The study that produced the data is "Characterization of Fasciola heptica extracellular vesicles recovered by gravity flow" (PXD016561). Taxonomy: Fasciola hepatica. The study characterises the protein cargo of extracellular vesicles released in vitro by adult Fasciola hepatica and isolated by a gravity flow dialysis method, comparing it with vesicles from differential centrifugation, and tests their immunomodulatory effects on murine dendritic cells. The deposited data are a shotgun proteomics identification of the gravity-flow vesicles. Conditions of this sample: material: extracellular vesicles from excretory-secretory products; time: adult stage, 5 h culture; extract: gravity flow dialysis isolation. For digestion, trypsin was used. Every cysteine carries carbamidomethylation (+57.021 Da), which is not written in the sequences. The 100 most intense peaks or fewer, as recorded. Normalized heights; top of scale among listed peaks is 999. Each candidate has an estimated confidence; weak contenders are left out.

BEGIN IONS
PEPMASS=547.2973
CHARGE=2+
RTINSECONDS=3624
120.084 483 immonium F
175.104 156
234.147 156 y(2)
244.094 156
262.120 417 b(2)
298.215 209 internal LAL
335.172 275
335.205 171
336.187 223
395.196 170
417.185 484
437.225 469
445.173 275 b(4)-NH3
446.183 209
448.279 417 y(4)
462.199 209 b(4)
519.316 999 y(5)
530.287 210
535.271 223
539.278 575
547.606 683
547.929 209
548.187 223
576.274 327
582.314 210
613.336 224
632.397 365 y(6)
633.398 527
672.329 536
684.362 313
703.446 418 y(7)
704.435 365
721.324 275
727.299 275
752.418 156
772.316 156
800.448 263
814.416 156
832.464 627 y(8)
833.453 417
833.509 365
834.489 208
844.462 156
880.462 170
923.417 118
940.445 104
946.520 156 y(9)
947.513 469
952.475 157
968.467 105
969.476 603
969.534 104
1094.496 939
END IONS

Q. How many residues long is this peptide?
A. Its length is 10 residues.

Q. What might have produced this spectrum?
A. FNEALALTSK, secure

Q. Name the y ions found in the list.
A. y2, y4, y5, y6, y7, y8 and y9.

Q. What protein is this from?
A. Glutathione S-transferase omega class 2 (A0A410SPA4), residues 116 to 125 (shared; other genes: 1).

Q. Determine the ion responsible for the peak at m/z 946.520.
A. m/z 946.520 is y(9): the last 9 residues (NEALALTSK), charge 1+.

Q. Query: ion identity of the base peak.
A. You are looking at y(5) at m/z 519.316, which corresponds to the last 5 residues (ALTSK), charge 1+.